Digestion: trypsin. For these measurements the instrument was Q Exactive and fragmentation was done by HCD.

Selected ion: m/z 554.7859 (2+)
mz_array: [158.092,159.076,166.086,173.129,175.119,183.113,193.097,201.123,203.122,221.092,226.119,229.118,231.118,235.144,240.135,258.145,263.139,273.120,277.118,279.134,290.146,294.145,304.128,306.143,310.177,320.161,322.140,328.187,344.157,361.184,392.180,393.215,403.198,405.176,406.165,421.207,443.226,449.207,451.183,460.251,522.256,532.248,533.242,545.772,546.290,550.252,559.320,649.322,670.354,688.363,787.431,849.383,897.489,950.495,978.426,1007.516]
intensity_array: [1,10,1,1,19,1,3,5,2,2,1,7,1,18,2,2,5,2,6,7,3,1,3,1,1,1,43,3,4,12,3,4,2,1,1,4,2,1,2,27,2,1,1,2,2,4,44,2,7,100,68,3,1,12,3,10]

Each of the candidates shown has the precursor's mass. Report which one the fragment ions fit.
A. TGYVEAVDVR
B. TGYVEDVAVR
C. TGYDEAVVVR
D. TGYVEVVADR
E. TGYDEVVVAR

Option: D; peptide: TGYVEVVADR.

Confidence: 0.99
Assignments: y1-NH3 158.092, b2 159.076, y1 175.119, int GY-CO 193.097, int VE-CO 201.123, int GY 221.092, int VE 229.118, int YV-CO 235.144, int YV 263.139, y2-NH3 273.120, y2 290.146, a3 294.145, b3-H2O 304.128, int VEV-H2O 310.177, int GYV 320.161, b3 322.140, int VEV 328.187, y3-NH3 344.157, y3 361.184, int YVE 392.180, a4 393.215, b4-H2O 403.198, b4 421.207, y4-NH3 443.226, int GYVE 449.207, y4 460.251, a5 522.256, b5 550.252, y5 559.320, b6 649.322, y6-H2O 670.354, y6 688.363, y7 787.431, y8 950.495, y9 1007.516